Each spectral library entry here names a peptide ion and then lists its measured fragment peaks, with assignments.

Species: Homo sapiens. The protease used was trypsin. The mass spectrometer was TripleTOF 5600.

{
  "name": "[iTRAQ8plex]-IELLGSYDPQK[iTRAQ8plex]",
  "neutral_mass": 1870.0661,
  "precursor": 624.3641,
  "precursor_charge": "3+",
  "MZ": [136.078,141.096,143.106,145.104,147.108,180.104,198.124,201.181,203.185,205.191,215.121,219.194,221.196,223.110,226.118,233.137,261.123,304.223,305.207,338.723,340.143,417.292,418.299,450.314,451.318,505.319,547.333,561.361,562.340,564.291,564.397,565.368,579.378,622.380,632.414,660.423,663.349,663.407,675.440,676.420,773.495,776.450,777.435,791.478,830.520,834.518,843.497,889.556,899.584,917.561,934.494,946.540,954.545,972.607,982.580,1036.544,1036.618,1037.578,1062.609,1099.567,1194.588,1194.657,1195.633,1505.800],
  "h": [43,17,19,22,20,13,17,46,40,30,11,30,24,17,22,13,15,11,24,30,11,11,69,13,100,13,73,12,24,39,17,13,17,59,13,80,42,9,11,63,9,71,11,11,15,9,7,17,7,13,4,6,6,4,4,9,2,4,4,4,4,6,6,2],
  "ann": ["imm(Y)","","","","","","","","","","","","","","","","","","","y3++","","","b1+","","y1+","","b2+","y2-H2O+","y2-NH3+","","","","y2+","","","b3+","","","","y3+","b4+","","","","b5+","","","","","b6+","","","","","","","","","b7-H2O+","","","","b8+",""]
}
How sure: firm

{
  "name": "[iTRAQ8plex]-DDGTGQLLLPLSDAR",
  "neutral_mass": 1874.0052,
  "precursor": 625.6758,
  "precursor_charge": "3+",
  "MZ": [129.063,141.099,143.107,147.107,158.094,175.118,183.149,186.088,186.126,187.108,199.179,201.184,211.145,219.198,227.174,229.131,246.154,298.175,305.213,322.241,324.170,384.191,395.198,404.276,413.203,420.237,431.202,448.216,451.311,456.247,484.248,535.269,560.372,561.302,592.289,640.333,641.332,649.331,658.349,658.352,665.339,675.315,675.327,693.332,732.347,732.358,749.369,750.354,767.405,771.444,772.435,816.385,850.414,860.406,877.420,878.414,880.416,884.521,963.479,974.472,991.503,997.611,1104.570,1217.663],
  "h": [1,1,2,2,3,9,11,6,1,1,4,3,6,2,3,4,59,2,2,2,1,1,2,2,5,11,2,6,3,2,2,17,2,10,6,2,5,2,100,5,1,5,2,14,2,3,4,9,4,24,3,1,5,7,3,49,2,16,2,2,30,6,8,2],
  "ann": ["","","","","y1-NH3+","y1+","int. LP-CO","int. GQ","","","int. LL-CO","","int. LP","","int. LL","y2-NH3+","y2+","int. PLS","cleaved tag","","","","","","int. PLSD","b1+","","y4+","","","","b2+","","y5+","b3+","y6-H2O+","y6-NH3+","","","y6+","a4+","","b4-H2O+","b4+","b5-H2O+","","","b5+","","y7+","","","","b6-H2O+","","b6+","","y8+","","b7-NH3+","b7+","y9+","b8+","b9+"]
}
How sure: firm